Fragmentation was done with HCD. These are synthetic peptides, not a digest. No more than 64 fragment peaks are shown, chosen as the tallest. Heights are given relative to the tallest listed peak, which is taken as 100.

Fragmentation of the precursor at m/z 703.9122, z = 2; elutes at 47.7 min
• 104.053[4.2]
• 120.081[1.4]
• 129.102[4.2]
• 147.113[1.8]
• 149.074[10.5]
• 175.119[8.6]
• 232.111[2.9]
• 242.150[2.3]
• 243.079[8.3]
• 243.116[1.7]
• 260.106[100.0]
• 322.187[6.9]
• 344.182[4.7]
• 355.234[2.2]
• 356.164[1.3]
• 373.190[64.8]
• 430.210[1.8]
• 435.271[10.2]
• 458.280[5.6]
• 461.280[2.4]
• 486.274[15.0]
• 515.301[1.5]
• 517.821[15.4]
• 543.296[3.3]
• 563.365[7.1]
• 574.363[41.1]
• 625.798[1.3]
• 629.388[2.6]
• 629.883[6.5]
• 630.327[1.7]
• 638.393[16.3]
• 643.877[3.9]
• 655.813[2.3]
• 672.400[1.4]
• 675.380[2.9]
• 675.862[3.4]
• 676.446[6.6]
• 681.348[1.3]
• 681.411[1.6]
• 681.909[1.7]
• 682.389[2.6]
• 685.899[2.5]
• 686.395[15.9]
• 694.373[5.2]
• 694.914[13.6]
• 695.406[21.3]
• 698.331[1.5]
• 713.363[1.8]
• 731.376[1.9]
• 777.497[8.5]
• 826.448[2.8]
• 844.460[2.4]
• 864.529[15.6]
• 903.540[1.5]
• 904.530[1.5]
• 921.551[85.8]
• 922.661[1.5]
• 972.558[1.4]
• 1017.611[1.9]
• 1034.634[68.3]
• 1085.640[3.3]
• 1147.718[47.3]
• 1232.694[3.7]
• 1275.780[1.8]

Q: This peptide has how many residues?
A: A total of 12 residues.

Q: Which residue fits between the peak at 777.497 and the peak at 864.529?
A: The two peaks differ by 87.032; this matches serine (S), residue mass 87.032.

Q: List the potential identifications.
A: MQILGSTLKLFR [0.99]

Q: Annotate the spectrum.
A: immonium M = 104.053, immonium F = 120.081, y1 = 175.119, a2 = 232.111, QI internal = 242.150, b2-NH3 = 243.079, b2 = 260.106, y2 = 322.187, QIL internal = 355.234, b3-NH3 = 356.164, b3 = 373.190, y3 = 435.271, a4 = 458.280, y8^2 = 461.280, b4 = 486.274, a5 = 515.301, y9^2 = 517.821, b5 = 543.296, y4 = 563.365, y10^2 = 574.363, y11-H2O^2 = 629.388, y11-NH3^2 = 629.883, b6 = 630.327, y11^2 = 638.393, y5 = 676.446, prec-H2O^2 = 694.914, prec-NH3^2 = 695.406, b7-H2O = 713.363, b7 = 731.376, y6 = 777.497, b8-H2O = 826.448, b8 = 844.460, y7 = 864.529, y8-H2O = 903.540, y8-NH3 = 904.530, y8 = 921.551, b9 = 972.558, y9-NH3 = 1017.611, y9 = 1034.634, b10 = 1085.640, y10 = 1147.718, y11 = 1275.780

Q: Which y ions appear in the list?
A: y1, y2, y3, y4, y5, y6, y7, y8, y9, y10 and y11.

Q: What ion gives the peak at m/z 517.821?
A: m/z 517.821 is assigned as y9^2, that is, the last 9 residues (LGSTLKLFR), charge 2+.

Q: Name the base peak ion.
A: m/z: 260.106 | Ion: b2 | Description: the first 2 residues (MQ), charge 1+

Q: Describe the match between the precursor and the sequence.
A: m/z (calc) = 703.9130; error = -1.2 ppm.